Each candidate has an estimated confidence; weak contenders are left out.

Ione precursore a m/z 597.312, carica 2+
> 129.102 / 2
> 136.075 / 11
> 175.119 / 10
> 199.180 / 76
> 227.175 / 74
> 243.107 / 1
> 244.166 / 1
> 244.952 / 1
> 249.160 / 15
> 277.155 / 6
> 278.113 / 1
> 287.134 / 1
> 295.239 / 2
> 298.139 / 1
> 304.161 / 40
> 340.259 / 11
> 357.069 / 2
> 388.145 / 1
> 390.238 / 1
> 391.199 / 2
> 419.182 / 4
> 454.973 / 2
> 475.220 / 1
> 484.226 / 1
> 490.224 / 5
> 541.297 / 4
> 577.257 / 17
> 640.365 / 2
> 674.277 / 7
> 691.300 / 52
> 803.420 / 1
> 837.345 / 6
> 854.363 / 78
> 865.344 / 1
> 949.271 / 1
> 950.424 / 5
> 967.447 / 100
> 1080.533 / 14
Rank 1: ILLYNSADER 0.99
Bond coverage: 8 of 9
Source protein: Neuronal acetylcholine receptor subunit alpha-7 (CHRNA7, P36544)
Organism: Homo sapiens
Precursor neutral mass: 1192.609 Da
Residues whose order the peaks leave open: A7-D8
Ions assigned: {"imm Y": 136.075, "y1": 175.119, "a2": 199.180, "b2": 227.175, "internal LY-CO": 249.160, "internal LY": 277.155, "internal YN": 278.113, "y2-NH3": 287.134, "y2": 304.161, "b3": 340.259, "internal NSAD": 388.145, "internal LLY": 390.238, "internal LYN": 391.199, "y8-H2O++": 475.220, "y8++": 484.226, "y4": 490.224, "y5": 577.257, "y6-NH3": 674.277, "y6": 691.300, "y7": 854.363, "y8-NH3": 950.424, "y8": 967.447, "y9": 1080.533}

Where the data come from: The sample derives from Homo sapiens. How were the ions fragmented? By HCD.